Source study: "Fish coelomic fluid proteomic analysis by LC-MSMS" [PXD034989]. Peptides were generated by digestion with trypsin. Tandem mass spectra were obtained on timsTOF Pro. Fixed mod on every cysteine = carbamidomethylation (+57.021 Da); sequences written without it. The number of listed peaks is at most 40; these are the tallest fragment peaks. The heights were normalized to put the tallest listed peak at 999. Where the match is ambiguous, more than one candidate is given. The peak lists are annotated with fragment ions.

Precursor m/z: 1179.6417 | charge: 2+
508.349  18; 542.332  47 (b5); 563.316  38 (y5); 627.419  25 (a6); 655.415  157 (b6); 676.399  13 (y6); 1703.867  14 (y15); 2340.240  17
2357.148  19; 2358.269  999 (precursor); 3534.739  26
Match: FPLALIPEMNSQVLELPYVGK
Confidence: tentative, 60%
Observed mass: 2357.269 Da